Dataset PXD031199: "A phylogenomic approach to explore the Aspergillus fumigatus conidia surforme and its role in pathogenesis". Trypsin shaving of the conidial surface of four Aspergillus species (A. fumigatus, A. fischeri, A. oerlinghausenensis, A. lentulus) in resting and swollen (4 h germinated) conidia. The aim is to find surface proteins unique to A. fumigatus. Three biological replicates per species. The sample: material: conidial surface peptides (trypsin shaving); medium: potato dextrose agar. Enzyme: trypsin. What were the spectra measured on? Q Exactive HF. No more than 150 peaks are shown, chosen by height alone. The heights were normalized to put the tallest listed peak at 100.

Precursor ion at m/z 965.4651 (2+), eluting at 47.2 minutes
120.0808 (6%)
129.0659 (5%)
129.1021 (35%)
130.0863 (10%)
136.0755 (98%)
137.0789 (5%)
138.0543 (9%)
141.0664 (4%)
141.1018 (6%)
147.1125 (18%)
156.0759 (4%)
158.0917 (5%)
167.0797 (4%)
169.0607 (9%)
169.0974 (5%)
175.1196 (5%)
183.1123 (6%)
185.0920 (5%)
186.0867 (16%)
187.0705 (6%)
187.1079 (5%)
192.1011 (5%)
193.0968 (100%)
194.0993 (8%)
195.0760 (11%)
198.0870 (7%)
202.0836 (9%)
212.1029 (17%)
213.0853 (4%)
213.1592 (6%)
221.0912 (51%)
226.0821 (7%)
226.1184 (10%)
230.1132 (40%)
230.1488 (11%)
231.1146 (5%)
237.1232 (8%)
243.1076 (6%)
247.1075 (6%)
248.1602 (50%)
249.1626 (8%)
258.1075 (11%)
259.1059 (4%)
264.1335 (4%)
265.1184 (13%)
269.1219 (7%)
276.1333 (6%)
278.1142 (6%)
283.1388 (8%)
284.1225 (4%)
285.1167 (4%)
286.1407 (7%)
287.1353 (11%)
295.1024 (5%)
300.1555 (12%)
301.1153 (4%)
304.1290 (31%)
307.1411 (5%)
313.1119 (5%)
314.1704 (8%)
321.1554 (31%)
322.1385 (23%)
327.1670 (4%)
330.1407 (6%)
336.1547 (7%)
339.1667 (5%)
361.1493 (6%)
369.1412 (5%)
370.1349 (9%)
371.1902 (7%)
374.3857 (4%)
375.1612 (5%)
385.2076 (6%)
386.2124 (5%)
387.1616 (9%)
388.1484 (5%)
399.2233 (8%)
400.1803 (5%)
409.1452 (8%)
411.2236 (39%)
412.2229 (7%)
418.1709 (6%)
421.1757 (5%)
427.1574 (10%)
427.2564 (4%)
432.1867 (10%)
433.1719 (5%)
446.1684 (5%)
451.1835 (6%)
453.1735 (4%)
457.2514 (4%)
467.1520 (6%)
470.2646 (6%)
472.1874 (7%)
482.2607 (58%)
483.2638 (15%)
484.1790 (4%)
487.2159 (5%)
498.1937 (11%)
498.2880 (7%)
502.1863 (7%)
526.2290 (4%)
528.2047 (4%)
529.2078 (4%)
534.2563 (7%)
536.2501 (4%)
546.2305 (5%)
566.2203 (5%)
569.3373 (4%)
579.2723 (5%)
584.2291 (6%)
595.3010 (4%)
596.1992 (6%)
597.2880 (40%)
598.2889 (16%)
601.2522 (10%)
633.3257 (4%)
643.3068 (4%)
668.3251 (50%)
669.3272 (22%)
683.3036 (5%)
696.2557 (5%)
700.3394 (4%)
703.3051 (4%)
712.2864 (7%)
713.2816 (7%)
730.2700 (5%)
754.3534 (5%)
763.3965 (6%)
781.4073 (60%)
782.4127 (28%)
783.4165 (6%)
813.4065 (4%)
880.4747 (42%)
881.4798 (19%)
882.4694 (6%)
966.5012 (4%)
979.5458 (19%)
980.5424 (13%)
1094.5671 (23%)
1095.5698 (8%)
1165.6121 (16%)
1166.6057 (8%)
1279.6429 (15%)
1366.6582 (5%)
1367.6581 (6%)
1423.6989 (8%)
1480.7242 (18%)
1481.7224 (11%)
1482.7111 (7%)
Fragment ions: 147.1125 = y1; 248.1602 = y2; 411.2236 = y3; 482.2607 = y4; 597.2880 = y5; 668.3251 = y6; 781.4073 = y7; 880.4747 = y8; 979.5458 = y9; 1094.5671 = y10; 1165.6121 = y11; 1279.6429 = y12; 1423.6989 = y14; 1480.7242 = y15; 221.0912 = b2; 322.1385 = b3; 129.1021 = y1-H2O; 130.0863 = y1-NH3; 230.1488 = y2-H2O; 579.2723 = y5-H2O; 763.3965 = y7-H2O; 304.1290 = b3-H2O; 432.1867 = b4-H2O; 433.1719 = b4-NH3; 546.2305 = b6-H2O; 193.0968 = a2; 158.0917 = int. QG-CO; 186.0867 = int. QG; 187.0705 = int. AD; 202.0836 = int. SN; 212.1029 = int. TQ-H2O; 213.1592 = int. VL; 230.1132 = int. TQ; 237.1232 = int. YT-CO; 243.1076 = int. QGG; 247.1075 = int. YT-H2O; 258.1075 = int. ADA; 265.1184 = int. YT; 269.1219 = int. TQG-H2O; 286.1407 = int. ADV; 287.1353 = int. TQG; 300.1555 = int. LAD; 301.1153 = int. NAD; 314.1704 = int. DVV; 330.1407 = int. QGGS; 336.1547 = int. AYT; 371.1902 = int. LADA; 385.2076 = int. ADVV; 388.1484 = int. SNAD; 399.2233 = int. VLAD; 400.1803 = int. NADV; 427.2564 = int. DVVL; 451.1835 = int. DAYT; 136.0755 = immonium Y; 137.0789 = immonium Y 13C; 194.0993 = a2 13C; 231.1146 = int. TQ 13C; 249.1626 = y2 13C; 412.2229 = y3 13C; 483.2638 = y4 13C; 598.2889 = y5 13C; 669.3272 = y6 13C; 782.4127 = y7 13C; 783.4165 = y7 13C2; 881.4798 = y8 13C; 980.5424 = y9 13C; 1095.5698 = y10 13C; 1166.6057 = y11 13C; 1481.7224 = y15 13C
Peptide matches: {"GYTQGGSNADVVLADAYTK": "firm, 99%"}
Chemical formula: C83H128N22O31 | Monoisotopic mass: 1928.9116 Da | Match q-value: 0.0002